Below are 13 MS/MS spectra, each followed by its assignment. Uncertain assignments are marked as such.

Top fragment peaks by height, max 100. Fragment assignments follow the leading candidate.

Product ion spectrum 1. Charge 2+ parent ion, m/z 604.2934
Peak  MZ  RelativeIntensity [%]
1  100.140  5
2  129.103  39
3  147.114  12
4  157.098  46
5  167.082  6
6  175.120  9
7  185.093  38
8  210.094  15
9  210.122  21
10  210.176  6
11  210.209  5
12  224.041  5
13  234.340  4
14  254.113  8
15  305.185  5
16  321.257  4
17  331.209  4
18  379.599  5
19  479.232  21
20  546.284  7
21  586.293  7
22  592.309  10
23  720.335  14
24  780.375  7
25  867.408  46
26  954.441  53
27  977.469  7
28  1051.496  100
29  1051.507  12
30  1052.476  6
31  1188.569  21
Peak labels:
147.11	y1
305.19	y3
479.23	y4
592.31	y5
780.38	y7
867.41	y8
954.44	y9
1051.50	y10
157.10	b2
129.10	a2
167.08	int. PS-H2O
185.09	int. PS
First choice: GVPSSGMIC[+71.0371]SAK
How sure: highly likely, 90%
Source protein: Putative tRNA-binding protein YtpR (ytpR, O34943) | Measured neutral mass: 1206.572 Da

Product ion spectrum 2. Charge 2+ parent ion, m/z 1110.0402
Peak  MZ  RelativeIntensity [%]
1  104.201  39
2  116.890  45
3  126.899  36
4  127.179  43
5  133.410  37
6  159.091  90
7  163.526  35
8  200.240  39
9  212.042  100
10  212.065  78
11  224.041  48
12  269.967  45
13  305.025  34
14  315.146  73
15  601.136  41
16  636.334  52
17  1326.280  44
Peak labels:
636.33	y5
315.15	b2
159.09	imm W
First choice: WQEGSSPNVLENKNPYTQK
How sure: about even, 60%
Also possible: none of these (about even, 40%)
Measured neutral mass: 2218.066 Da

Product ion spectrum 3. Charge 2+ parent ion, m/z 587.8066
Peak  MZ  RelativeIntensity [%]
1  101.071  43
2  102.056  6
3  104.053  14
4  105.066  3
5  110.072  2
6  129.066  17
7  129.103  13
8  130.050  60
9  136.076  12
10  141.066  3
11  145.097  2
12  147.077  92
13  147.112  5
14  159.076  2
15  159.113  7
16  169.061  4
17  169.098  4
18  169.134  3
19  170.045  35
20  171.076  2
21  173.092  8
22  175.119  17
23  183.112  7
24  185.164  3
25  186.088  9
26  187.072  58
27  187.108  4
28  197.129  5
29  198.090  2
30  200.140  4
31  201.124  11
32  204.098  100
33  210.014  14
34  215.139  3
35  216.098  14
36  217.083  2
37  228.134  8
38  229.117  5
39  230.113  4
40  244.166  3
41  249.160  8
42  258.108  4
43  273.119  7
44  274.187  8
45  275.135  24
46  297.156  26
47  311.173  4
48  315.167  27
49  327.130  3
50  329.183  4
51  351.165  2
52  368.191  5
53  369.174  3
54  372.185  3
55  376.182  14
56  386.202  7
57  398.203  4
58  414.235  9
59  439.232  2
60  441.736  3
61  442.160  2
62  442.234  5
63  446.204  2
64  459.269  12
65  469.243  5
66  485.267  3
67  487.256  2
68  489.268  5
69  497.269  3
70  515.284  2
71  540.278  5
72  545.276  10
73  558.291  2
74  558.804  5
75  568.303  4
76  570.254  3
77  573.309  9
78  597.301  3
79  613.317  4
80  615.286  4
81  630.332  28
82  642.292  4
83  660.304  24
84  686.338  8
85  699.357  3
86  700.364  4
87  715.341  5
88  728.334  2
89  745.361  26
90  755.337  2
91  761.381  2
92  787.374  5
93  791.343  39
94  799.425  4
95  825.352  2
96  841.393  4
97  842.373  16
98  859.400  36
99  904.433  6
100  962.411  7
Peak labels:
147.08	y1
204.10	y2
275.14	y3
376.18	y4
489.27	y5
761.38	y8
187.11	b2
315.17	b3
414.24	b4
515.28	b5
799.43	b8
129.07	y1-H2O
130.05	y1-NH3
186.09	y2-H2O
187.07	y2-NH3
258.11	y3-NH3
169.10	b2-H2O
297.16	b3-H2O
497.27	b5-H2O
159.11	a2
141.07	int. TG-H2O
145.10	int. TA-CO
159.08	int. TG
173.09	int. TA
183.11	int. VT-H2O
197.13	int. LT-H2O
200.14	int. QV-CO
201.12	int. VT
215.14	int. LT
216.10	int. SQ
228.13	int. QV
230.11	int. TAG
273.12	int. TGN
311.17	int. QVT-H2O
329.18	int. QVT
372.19	int. VTGN
386.20	int. QVTG
101.07	imm Q
First choice: VSQVTGNLTAGQ
How sure: almost certain, 99%
Source protein: Uncharacterized protein YhcB (yhcB, P54586) | Measured neutral mass: 1173.599 Da

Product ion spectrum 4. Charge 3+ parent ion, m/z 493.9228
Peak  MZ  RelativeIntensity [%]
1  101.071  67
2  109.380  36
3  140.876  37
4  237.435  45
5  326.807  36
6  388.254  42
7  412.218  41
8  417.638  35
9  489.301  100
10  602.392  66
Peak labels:
388.25	y3
489.30	y4
602.39	y5
101.07	imm Q
First choice: M[Oxidation]NIQDM[Oxidation]ILTLQK
How sure: highly likely, 90%
Source protein: Glycine--tRNA ligase alpha subunit (glyQ, P54380) | Measured neutral mass: 1478.747 Da

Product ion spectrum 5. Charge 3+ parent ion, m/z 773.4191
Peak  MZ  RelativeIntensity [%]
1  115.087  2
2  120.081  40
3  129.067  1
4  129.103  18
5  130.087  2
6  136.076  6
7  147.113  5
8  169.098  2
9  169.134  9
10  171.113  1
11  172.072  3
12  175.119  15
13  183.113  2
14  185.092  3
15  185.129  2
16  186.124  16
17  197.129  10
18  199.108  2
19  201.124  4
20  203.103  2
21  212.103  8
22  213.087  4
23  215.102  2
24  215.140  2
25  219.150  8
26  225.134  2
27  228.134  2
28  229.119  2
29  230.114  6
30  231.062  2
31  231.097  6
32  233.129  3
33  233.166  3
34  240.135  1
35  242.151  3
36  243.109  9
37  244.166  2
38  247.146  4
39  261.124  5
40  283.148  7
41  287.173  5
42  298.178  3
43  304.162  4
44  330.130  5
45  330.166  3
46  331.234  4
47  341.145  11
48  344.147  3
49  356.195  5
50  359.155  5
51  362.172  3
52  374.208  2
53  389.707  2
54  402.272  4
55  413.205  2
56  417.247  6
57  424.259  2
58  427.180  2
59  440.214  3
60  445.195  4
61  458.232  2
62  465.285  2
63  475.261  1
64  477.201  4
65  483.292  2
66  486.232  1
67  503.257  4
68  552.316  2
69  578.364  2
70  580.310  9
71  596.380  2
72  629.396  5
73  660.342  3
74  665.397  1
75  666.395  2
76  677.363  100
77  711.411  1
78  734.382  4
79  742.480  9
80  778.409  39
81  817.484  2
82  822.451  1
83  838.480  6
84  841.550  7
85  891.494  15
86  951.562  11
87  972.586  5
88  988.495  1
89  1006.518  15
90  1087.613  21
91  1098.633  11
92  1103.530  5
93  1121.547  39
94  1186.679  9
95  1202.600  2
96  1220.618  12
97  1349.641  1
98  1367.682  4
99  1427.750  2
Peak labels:
175.12	y1
304.16	y2
417.25	y3
580.31	y4
677.36	y5
778.41	y6
389.71	y6^2
891.49	y7
1006.52	y8
1121.55	y9
1220.62	y10
1367.68	y11
186.12	b2
287.17	b3
483.29	b5
242.15	b5^2
596.38	b6
838.48	b9
951.56	b10
1098.63	b11
1427.75	b14
660.34	y5-NH3
1103.53	y9-H2O
1202.60	y10-H2O
169.10	b2-NH3
465.29	b5-H2O
578.36	b6-H2O
129.07	int. GA
169.13	int. PV-CO
171.11	int. TP-CO
172.07	int. NG
185.13	int. AL
197.13	int. PV
199.11	int. TP
201.12	int. DL-CO
215.10	int. VD
215.14	int. LT
219.15	int. FV-CO
228.13	int. IN
229.12	int. DL
231.06	int. DD
233.13	int. PY-CO
243.11	int. NGA
247.15	int. FV
261.12	int. PY
298.18	int. TPV
330.13	int. VDD
330.17	int. DLT
344.15	int. DDL
356.20	int. INGA
362.17	int. FVD
374.21	int. PYI
424.26	int. PVIN
445.20	int. DDLT
477.20	int. FVDD
552.32	int. PVINGA
120.08	imm F
136.08	imm Y
First choice: GKTPVINGALFVDDLTPYIER
How sure: almost certain, 99%
Source protein: Mannitol-1-phosphate 5-dehydrogenase (mtlD, P42957) | Measured neutral mass: 2317.235 Da

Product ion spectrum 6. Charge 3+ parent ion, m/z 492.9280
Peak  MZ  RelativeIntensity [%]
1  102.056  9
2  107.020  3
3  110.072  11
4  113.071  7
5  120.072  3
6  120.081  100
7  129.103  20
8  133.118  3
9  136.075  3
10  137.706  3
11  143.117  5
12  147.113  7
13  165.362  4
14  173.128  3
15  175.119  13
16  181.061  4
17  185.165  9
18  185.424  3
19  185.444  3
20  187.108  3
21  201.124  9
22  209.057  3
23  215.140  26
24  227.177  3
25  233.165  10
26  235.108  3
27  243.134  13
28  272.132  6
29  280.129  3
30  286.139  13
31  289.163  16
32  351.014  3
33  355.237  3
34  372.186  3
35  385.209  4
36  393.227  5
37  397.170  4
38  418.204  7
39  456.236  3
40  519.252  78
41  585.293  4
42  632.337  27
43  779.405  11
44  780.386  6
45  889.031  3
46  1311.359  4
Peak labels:
175.12	y1
289.16	y2
418.20	y3
519.25	y4
632.34	y5
779.41	y6
243.13	b2
272.13	y2-NH3
215.14	a2
286.14	int. IGD
385.21	int. IGDV
102.06	imm E
120.08	imm F
First choice: LEIGDVAFITENR
How sure: almost certain, 99%
Source protein: Bacilliredoxin reductase Bdr (bdr, P50736) | Measured neutral mass: 1475.762 Da

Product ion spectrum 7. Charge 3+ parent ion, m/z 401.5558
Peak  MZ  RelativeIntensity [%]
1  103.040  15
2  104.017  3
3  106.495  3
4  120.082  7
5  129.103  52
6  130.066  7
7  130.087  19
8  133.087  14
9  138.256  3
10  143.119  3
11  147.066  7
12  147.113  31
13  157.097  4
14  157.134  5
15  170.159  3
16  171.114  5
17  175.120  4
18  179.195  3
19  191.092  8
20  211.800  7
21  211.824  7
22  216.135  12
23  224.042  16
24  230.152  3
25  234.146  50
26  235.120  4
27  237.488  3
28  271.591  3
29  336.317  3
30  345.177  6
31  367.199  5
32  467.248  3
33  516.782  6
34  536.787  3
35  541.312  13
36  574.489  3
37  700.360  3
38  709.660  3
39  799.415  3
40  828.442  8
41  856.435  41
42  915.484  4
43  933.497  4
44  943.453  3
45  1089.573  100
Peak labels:
147.11	y1
234.15	y2
933.50	y7
467.25	y7^2
516.78	y8^2
1089.57	y9
171.11	b2
129.10	y1-H2O
130.09	y1-NH3
216.14	y2-H2O
345.18	y3-H2O
915.48	y7-H2O
536.79	y9-NH3^2
143.12	a2
157.10	int. GV
First choice: IGVIRDWESK
How sure: almost certain, 99%
Source protein: Small ribosomal subunit protein uS3 (rpsC, P21465) | Measured neutral mass: 1201.646 Da

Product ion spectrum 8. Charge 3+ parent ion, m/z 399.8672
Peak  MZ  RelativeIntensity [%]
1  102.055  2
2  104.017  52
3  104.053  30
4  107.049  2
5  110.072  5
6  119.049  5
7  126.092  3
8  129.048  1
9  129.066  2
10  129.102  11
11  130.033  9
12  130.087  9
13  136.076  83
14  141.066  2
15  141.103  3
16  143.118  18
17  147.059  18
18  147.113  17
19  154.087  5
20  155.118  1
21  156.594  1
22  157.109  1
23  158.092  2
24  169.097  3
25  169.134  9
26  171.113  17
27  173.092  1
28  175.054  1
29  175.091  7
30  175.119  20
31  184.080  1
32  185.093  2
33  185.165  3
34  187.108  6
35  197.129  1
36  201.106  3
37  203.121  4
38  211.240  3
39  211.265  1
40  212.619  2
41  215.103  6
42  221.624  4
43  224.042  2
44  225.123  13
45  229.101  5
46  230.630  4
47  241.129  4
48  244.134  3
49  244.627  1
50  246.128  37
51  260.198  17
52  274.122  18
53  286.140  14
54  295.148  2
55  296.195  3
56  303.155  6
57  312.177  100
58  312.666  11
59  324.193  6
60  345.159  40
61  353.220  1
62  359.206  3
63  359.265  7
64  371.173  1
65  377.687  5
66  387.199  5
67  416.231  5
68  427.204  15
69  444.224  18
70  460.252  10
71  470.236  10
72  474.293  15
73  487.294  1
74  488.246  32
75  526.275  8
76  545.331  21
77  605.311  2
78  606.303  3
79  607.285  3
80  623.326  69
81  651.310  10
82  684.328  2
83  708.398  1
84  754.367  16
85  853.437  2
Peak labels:
175.12	y1
312.18	y2
156.59	y2^2
427.20	y3
526.28	y4
623.33	y5
754.37	y6
377.69	y6^2
853.44	y7
274.12	b2
345.16	b3
444.22	b4
157.11	y1-H2O
158.09	y1-NH3
295.15	y2-NH3
605.31	y5-H2O
606.30	y5-NH3
147.06	a1
246.13	a2
416.23	a4
143.12	int. VA-CO
169.13	int. PV-CO
171.11	int. VA
187.11	int. VD-CO
197.13	int. PV
201.11	int. MP-CO
215.10	int. VD
229.10	int. MP
104.05	imm M
110.07	imm H
First choice: C[+71.0371]VAVMPVDHR
How sure: highly likely, 90%
Source protein: Putative esterase ComA2 (yuxO, P14205) | Measured neutral mass: 1196.580 Da

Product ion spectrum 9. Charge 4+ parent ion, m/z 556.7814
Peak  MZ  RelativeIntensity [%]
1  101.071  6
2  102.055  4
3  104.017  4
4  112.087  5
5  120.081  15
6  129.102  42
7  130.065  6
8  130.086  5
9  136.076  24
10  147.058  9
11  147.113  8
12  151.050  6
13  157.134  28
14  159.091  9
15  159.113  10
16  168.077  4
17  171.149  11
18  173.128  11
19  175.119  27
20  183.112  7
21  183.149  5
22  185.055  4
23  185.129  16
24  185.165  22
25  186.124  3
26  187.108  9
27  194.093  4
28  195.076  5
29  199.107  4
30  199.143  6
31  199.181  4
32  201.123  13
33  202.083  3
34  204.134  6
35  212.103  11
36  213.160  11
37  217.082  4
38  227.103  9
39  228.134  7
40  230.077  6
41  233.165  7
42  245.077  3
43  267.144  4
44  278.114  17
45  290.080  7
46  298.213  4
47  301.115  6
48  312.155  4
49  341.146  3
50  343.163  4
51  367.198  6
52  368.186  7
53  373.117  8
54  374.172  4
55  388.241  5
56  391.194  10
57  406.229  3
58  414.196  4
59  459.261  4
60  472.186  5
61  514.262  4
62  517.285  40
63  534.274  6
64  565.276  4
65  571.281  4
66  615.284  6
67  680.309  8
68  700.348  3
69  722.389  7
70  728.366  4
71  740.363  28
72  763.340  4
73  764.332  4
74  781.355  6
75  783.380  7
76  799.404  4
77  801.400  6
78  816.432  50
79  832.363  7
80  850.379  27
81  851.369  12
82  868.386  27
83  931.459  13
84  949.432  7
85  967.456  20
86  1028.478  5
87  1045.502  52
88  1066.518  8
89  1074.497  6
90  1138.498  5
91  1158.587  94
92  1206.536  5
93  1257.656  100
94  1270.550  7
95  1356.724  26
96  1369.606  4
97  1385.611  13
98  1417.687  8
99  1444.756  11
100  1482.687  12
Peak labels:
175.12	y1
388.24	y3
130.09	y3^3
517.29	y4
816.43	y7
931.46	y8
1045.50	y9
1158.59	y10
1257.66	y11
1356.72	y12
722.39	y13^2
565.28	b4
680.31	b5
781.36	b6
868.39	b7
967.46	b8
1066.52	b9
740.36	b13^2
615.28	y5-NH3
728.37	y6-NH3
799.40	y7-NH3
1028.48	y9-NH3
571.28	y10-NH3^2
763.34	b6-H2O
764.33	b6-NH3
850.38	b7-H2O
157.13	int. AL-CO
159.11	int. SV-CO
171.15	int. VV-CO
185.13	int. AL
185.17	int. VL-CO
187.11	int. SV
199.14	int. VV
202.08	int. ND-CO
213.16	int. VL
217.08	int. DT
228.13	int. LN
230.08	int. ND
245.08	int. DE
290.08	int. C[+71.0371]D
301.12	int. NDA
343.16	int. LND
414.20	int. LNDA
102.06	imm E
112.09	imm R-NH3
136.08	imm Y
First choice: KYVC[+71.0371]DTSVVLNDALDEGRR
How sure: highly likely, 90%
Source protein: Adenylosuccinate synthetase (purA, P29726) | Measured neutral mass: 2223.096 Da

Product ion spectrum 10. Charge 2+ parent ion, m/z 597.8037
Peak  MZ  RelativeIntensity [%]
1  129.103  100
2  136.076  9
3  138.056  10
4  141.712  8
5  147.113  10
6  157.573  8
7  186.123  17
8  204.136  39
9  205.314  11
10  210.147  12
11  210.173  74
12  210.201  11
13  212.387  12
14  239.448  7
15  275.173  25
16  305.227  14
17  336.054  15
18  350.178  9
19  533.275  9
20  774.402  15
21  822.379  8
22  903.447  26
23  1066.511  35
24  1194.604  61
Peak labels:
147.11	y1
204.14	y2
275.17	y3
774.40	y8
903.45	y9
1066.51	y10
129.10	y1-H2O
186.12	y2-H2O
1194.60	prec
136.08	imm Y
First choice: KYEEAAEVAGK
How sure: almost certain, 99%
Source protein: Protein LiaH (liaH, O32201) | Measured neutral mass: 1193.593 Da

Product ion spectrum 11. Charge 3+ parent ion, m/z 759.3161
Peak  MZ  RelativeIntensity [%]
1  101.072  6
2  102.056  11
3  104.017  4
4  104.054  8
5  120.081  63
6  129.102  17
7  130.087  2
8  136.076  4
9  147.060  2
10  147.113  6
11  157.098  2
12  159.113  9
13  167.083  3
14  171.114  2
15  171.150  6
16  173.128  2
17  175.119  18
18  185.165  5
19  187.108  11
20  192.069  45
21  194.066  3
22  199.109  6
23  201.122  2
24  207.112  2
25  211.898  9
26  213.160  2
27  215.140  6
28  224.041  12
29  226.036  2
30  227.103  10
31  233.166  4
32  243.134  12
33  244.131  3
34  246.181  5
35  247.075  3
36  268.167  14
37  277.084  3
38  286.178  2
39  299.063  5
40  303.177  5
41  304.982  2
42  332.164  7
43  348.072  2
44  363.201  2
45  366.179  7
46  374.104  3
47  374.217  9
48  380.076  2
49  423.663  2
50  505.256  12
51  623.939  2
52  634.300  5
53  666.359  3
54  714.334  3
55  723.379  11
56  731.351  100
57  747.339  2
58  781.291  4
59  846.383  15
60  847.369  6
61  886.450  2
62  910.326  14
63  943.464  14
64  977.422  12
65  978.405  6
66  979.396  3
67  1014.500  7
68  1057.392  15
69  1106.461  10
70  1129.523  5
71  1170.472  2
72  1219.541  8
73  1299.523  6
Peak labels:
175.12	y1
303.18	y2
374.22	y3
505.26	y4
634.30	y5
731.35	y6
366.18	y6^2
846.38	y7
977.42	y8
1106.46	y9
1219.54	y10
781.29	b6
910.33	b7
1057.39	b8
1170.47	b9
1299.52	b10
714.33	y6-NH3
199.11	int. PE-CO
215.14	int. LE-CO
227.10	int. PE
243.13	int. LE
247.08	int. MD
277.08	int. M[Oxidation]E
101.07	imm Q
102.06	imm E
104.05	imm M
120.08	imm F
First choice: KM[Oxidation]DENM[Oxidation]EFLEMDPEMAQR
How sure: almost certain, 99%
Source protein: Vegetative protein 296 (sufC, P80866) | Measured neutral mass: 2274.926 Da

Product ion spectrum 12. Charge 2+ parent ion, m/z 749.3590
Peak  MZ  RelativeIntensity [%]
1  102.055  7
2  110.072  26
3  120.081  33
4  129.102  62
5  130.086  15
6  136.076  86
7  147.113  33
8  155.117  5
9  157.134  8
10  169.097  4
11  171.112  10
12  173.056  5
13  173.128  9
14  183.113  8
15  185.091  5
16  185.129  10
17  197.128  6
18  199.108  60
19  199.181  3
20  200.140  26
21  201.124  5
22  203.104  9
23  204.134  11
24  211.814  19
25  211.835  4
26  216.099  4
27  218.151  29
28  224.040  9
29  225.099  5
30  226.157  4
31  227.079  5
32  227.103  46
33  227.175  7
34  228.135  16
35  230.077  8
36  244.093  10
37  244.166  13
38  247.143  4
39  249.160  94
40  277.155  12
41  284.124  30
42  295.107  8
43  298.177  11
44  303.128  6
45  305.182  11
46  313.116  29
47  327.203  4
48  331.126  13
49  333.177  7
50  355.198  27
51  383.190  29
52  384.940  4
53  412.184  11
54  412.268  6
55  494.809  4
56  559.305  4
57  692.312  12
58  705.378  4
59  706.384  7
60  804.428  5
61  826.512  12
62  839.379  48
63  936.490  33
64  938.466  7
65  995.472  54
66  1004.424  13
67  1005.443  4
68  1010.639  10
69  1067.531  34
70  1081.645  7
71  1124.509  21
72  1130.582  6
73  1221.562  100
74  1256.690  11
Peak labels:
147.11	y1
218.15	y2
333.18	y3
692.31	y6
839.38	y7
995.47	y9
1124.51	y10
1221.56	y11
277.16	b2
129.10	y1-H2O
130.09	y1-NH3
200.14	y2-H2O
201.12	y2-NH3
249.16	a2
199.11	int. PE-CO
227.10	int. PE
247.14	int. VF
284.12	int. PEG
383.19	int. PEGV
102.06	imm E
120.08	imm F
136.08	imm Y
First choice: YIPEGVFTEEDAK
How sure: almost certain, 99%
Source protein: Uncharacterized N-acetyltransferase YnaD (ynaD, P94482) | Measured neutral mass: 1496.703 Da

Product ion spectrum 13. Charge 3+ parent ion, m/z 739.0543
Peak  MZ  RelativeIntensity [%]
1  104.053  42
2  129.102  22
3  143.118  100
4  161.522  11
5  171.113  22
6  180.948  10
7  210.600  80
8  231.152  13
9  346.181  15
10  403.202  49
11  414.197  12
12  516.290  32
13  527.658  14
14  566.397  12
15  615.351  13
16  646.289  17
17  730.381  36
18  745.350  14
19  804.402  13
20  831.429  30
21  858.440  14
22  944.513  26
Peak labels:
346.18	y3
403.20	y4
516.29	y5
615.35	y6
730.38	y7
831.43	y8
944.51	y9
646.29	b5
745.35	b6
858.44	b7
143.12	int. IG-CO
171.11	int. IG
414.20	int. IGDQ
First choice: KEDC[+71.0371]VVIGDQLLTDVLGGNR
How sure: highly likely, 90%
Source protein: Probable phosphatase YqeG (yqeG, P54452) | Measured neutral mass: 2214.141 Da

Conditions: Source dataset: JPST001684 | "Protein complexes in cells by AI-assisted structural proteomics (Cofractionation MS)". Source species: Bacillus subtilis subsp. subtilis str. 168. The digestion used trypsin. Measurements were performed with Q Exactive as the instrument.